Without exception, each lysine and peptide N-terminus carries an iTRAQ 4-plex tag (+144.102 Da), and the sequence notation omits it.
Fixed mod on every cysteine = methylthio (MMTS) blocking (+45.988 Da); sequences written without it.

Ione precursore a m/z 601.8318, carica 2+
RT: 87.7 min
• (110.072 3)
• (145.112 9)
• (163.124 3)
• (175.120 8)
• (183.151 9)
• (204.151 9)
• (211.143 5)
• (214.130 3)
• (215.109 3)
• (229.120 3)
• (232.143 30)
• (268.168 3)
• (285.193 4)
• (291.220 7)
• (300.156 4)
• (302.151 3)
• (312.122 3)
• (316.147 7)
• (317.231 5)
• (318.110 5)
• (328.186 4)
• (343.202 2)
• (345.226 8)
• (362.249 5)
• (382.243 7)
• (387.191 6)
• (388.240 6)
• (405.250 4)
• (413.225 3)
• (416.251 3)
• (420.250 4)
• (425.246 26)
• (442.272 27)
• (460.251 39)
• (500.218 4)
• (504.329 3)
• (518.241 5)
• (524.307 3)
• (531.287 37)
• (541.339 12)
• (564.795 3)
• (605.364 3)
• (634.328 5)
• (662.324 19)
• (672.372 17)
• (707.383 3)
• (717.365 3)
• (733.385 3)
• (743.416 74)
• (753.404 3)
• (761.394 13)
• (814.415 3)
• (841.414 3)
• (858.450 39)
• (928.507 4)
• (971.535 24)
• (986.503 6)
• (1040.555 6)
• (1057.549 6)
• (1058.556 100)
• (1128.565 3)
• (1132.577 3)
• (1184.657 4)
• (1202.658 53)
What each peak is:
y1: 175.120
internal PI: 211.143
y2-H2O: 214.130
internal ID: 229.120
b1: 232.143
internal IDA: 300.156
internal AMV: 302.151
a2: 317.231
internal DAM: 318.110
y6-NH3(2+): 328.186
b2: 345.226
y4-NH3: 425.246
y4: 442.272
b3: 460.251
b4: 531.287
y5: 541.339
a5: 634.328
b5: 662.324
y7: 743.416
b6: 761.394
y8-NH3: 841.414
b7: 858.450
b8: 971.535
precursor: 1202.658
Proposed peptide: SIDAMVPIGR (99%)
Mods: only the fixed ones
Calculated monoisotopic mass: 1201.6611 Da
Backbone bonds with an ion: 9 of 9
Taxon: Acidithiobacillus ferrooxidans
Order not fixed by the main ion series: none

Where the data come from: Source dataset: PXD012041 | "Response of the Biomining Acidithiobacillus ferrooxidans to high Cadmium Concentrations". Sample source (organism): Acidithiobacillus ferrooxidans ATCC 53993. Recorded for this sample: strain: ATCC 53993; material: cells; itraq mix: control (114), adapted to 100 mM CdSO4 (115), 60 min shock in 75 mM CdSO4 (116). Cleaved with trypsin. Tandem mass spectra were obtained on TripleTOF 5600.